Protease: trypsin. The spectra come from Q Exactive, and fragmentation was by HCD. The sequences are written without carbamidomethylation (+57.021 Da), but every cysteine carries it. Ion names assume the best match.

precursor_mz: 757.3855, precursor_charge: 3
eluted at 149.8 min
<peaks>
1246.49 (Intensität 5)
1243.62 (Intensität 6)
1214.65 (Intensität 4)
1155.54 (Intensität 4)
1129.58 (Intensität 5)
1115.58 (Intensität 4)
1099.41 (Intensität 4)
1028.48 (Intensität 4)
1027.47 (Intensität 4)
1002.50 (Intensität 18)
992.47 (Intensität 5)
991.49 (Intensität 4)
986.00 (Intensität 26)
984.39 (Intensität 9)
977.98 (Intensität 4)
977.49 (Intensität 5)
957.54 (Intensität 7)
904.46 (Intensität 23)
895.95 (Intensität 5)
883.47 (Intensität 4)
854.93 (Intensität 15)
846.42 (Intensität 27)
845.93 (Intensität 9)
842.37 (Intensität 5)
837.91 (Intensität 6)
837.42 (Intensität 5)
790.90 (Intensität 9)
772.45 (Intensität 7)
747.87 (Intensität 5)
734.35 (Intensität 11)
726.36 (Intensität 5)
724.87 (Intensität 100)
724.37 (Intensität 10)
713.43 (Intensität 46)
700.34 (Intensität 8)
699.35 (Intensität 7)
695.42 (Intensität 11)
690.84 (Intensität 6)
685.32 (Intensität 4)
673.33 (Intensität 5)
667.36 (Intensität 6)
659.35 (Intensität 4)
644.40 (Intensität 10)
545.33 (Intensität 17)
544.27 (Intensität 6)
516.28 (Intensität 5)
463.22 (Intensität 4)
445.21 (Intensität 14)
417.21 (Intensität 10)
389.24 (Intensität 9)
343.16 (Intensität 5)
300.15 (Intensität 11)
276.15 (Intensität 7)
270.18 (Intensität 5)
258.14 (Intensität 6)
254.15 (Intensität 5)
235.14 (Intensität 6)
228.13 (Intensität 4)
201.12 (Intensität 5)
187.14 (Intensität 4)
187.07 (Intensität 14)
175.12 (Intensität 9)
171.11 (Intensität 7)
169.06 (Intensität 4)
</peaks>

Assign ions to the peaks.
{"276.15": "y2", "389.24": "y3", "545.33": "y5", "644.40": "y6", "772.45": "y7", "957.54": "y9", "1129.58": "y11", "1243.62": "y12", "690.84": "y13++", "734.35": "y14++", "790.90": "y15++", "854.93": "y16++", "904.46": "y17++", "986.00": "y18++", "187.07": "b2", "300.15": "b3", "463.22": "b4", "258.14": "y2-H2O", "845.93": "y16-H2O++", "846.42": "y16-NH3++", "895.95": "y17-NH3++", "977.49": "y18-NH3++", "169.06": "b2-H2O", "445.21": "b4-H2O", "544.27": "b5-H2O", "171.11": "internal-GI", "201.12": "internal-LS", "228.13": "internal-VQ", "270.18": "internal-GVI"}

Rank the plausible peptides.
EGIYVQLSHNGDGQQVGVIEK [0.99]